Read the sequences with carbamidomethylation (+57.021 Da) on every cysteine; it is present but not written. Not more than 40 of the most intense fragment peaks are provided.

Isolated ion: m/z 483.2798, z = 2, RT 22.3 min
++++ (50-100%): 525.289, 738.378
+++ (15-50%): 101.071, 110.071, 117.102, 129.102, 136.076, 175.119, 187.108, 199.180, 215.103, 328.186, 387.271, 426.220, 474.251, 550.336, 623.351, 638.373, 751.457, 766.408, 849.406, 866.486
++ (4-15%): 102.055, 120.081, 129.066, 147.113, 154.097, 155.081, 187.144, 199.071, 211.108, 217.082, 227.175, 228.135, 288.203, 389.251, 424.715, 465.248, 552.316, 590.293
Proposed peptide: VDLIVGHGR
Confidence in the match: 99%
Chemical formula: C42H72N14O12; Matched intensity: 44%; Bonds covered: 6 of 8; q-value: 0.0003; Neutral mass: 964.545 Da; Residues whose order the peaks leave open: G6-G8
Peak labels:
110.071,imm H
175.119,y1
187.108,a2
199.180,internal LI-28
215.103,b2
227.175,internal LI
328.186,b3
426.220,y4
525.289,y5
638.373,y6
751.457,y7
866.486,y8

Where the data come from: The study's record names Homo sapiens and Mycobacterium tuberculosis H37Rv. Sample conditions: material: exhaled breath condensate; extract: total protein, trypsin digest. Digestion: trypsin. Mass spectrometer used: Q Exactive HF-X.